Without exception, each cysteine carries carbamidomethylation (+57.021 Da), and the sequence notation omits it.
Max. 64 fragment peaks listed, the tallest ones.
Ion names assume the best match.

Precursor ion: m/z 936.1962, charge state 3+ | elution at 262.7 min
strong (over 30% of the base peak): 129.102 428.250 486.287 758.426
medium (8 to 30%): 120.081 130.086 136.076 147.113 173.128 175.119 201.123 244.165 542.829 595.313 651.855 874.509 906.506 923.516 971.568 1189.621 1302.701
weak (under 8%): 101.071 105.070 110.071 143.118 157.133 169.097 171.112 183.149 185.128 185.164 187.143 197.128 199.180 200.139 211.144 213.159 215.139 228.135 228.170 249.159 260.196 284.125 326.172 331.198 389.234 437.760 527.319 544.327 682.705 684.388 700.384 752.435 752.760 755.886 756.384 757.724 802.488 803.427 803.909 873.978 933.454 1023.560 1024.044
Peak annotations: y1 +K 147.113, y3 +PS 331.198, y4 +P 428.250, y5 +V 527.319, y7 2+ +HL 389.234, y8 +P 874.509, y8 2+ 437.760, y9 +P 971.568, y9 2+ 486.287, y10 2+ +L 542.829, y13 2+ +PAD 684.388, y16 2+ +HEL 873.978, y19 2+ +LEG 1023.560, y1-H2O 129.102, y1-NH3 130.086, int. PAD 284.125, int. DLP 326.172, int. PPHLV 544.327, imm(H) 110.071
Possible sequences:
#1 (ac)-HLIKVKLEGHELPADLPPHLVPPSK, highly likely, 90%
Elemental formula: C131H212N34O34
Matched intensity: 42%
Source protein: EH domain-containing protein 1 (EHD1, Q9H4M9)
Organism: Homo sapiens
Precursor neutral mass: 2805.567 Da
Residues whose order the peaks leave open: H1-K6, L7-G9, H10-L12, P13-D15, H19-L20, P23-S24

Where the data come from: Source organism: Homo sapiens. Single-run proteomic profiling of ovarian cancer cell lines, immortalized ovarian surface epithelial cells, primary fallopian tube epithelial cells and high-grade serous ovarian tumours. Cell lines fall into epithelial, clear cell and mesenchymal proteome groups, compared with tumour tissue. Sample details: material: cell line; strain: PEO4. Fragmentation was carried out by HCD.